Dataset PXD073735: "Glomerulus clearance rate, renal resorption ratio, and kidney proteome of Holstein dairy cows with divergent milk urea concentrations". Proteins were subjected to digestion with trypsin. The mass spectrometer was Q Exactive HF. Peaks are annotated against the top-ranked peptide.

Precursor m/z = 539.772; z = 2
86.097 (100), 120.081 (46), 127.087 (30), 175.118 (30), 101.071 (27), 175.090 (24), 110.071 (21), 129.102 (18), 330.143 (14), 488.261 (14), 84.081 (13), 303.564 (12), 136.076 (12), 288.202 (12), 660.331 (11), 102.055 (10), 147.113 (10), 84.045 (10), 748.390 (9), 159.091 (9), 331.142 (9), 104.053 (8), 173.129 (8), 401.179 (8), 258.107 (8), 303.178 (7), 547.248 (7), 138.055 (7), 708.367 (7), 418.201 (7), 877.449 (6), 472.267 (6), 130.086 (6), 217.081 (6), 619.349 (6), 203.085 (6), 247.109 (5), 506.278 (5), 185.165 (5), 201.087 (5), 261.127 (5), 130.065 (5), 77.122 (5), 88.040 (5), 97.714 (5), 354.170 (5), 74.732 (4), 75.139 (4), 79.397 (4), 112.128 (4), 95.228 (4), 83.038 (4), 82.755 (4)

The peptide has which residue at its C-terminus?
R, that is, arginine.

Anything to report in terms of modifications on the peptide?
Yes, it carries dioxidation on W6.

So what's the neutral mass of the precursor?
Computed: 1077.529 Da. Method: (m/z − 1.00728) × 2.

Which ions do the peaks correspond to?
175.118: y1 +R, 288.202: y2 +L, 506.278: y3 +W(diox), 619.349: y4 +L, 748.390: y5 +E, 203.085: b2 +AM, 331.142: b3 +Q, 488.261: y3-H2O, 175.090: a2, 84.045: immonium E-H2O, 86.097: immonium L/I, 101.071: immonium Q, 102.055: immonium E, 104.053: immonium M, 159.091: immonium W

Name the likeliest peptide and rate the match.
AMQELW(diox)LR
Estimated confidence: 0.90

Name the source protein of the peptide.
Enoyl-CoA delta isomerase 1, mitochondrial (ECI1, F1MTT7), residues 128 to 135 (shared; other genes: 1).

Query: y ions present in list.
y1, y2, y3, y4 and y5.